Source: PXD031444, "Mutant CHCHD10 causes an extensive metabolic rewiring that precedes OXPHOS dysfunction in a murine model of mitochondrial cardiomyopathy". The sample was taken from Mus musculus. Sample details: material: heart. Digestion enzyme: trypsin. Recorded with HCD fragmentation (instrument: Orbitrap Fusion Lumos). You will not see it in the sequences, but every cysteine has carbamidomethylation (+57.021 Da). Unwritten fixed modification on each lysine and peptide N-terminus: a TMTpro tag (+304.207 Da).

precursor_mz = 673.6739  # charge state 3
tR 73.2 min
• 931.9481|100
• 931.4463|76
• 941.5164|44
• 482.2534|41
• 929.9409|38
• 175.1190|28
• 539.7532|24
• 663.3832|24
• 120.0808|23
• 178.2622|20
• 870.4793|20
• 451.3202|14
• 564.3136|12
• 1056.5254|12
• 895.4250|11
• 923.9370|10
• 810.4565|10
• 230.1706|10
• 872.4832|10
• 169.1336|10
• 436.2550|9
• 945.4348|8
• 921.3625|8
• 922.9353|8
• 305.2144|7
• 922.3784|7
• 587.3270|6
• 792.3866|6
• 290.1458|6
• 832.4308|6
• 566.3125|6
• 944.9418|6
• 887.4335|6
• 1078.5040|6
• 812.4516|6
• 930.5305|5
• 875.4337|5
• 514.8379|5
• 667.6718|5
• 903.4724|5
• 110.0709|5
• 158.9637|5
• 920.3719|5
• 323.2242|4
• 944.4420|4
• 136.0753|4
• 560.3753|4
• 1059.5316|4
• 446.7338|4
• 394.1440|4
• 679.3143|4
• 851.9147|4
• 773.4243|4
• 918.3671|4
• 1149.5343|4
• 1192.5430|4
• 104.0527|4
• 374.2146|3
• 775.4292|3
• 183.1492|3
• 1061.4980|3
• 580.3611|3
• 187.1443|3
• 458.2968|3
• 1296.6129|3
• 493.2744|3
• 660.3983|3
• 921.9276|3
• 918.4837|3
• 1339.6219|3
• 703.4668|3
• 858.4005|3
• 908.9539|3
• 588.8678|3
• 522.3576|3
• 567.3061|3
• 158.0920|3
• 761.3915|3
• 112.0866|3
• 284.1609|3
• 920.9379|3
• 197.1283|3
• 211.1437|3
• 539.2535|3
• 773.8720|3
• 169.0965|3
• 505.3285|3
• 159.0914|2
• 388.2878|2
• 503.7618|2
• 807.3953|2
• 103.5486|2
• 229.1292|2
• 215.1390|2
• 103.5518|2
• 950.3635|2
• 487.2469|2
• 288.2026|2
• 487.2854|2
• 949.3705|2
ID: MGAVFMDAPVSGGVGAAR with a sodium ion in place of a proton (+21.982 Da) (unlocalised)
Match confidence: 0.90
Species: Mus musculus
Neutral mass: 2018.000 Da
Identified fragments: 104.0527: immonium M; 112.0866: immonium R-NH3; 120.0808: immonium F; 158.0920: y1-NH3; 175.1190: y1; 229.1292: y2-NH3; 284.1609: internal PVS; 305.2144: tag ion; 374.2146: y4; 436.2550: b1; 493.2744: b2; 564.3136: b3; 587.3270: y7; 663.3832: b4; 667.6718: precursor-H2O+++; 773.4243: y9; 792.3866: y17++; 810.4565: b5; 870.4793: y10; 941.5164: y11; 1061.4980: y12-NH3; 1078.5040: b7; 1149.5343: b8; 1192.5430: y13-NH3; 1339.6219: y14-NH3